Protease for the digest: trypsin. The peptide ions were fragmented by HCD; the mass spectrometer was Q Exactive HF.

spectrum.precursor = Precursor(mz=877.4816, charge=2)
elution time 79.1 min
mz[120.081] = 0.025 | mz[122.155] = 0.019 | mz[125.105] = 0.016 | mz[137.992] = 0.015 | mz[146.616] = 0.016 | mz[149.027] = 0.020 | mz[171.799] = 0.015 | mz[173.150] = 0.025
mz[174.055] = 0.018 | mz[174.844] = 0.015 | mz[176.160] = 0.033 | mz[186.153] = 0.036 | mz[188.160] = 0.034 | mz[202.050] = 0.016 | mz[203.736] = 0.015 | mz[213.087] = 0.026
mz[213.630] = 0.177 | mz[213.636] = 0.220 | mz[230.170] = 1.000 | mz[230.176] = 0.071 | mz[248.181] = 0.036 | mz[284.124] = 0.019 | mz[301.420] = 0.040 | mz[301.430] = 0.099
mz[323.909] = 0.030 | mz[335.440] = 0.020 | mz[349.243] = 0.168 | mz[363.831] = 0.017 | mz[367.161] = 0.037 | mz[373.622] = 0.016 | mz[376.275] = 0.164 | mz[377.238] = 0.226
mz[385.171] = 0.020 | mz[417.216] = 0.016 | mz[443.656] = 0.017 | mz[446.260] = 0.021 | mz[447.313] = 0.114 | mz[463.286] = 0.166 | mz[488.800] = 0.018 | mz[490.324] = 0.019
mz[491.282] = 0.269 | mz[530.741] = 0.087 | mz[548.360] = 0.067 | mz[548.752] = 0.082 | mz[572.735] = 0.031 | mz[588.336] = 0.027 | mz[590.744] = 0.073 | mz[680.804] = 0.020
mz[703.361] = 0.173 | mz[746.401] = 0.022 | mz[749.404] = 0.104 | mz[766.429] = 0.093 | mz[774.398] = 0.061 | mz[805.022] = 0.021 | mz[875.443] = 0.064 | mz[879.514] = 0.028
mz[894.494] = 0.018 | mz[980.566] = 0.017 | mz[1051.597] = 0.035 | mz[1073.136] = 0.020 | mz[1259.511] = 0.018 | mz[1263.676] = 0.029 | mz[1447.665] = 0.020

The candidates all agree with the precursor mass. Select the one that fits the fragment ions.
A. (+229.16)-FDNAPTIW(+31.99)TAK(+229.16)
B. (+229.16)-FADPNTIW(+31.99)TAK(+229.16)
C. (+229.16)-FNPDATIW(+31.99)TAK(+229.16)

Chosen: C ((+229.16)-FNPDATIW(+31.99)TAK(+229.16)).

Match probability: 0.90
Fragment annotation: cleaved tag at 230.17, b2 at 491.28, b1 at 377.24, b4 at 703.36, a1 at 349.24, a2 at 463.29, y1 at 376.28, y2 at 447.31, y4-17 at 749.40, y4 at 766.43, y3 at 548.36, b6 at 875.44, b5 at 774.40, y7 at 1051.60, y9 at 1263.68, y5 at 879.51, b3 at 588.34, int PD at 213.09, immonium F at 120.08, a5 at 746.40, int PDAT at 385.17, int PDA at 284.12, y6 at 980.57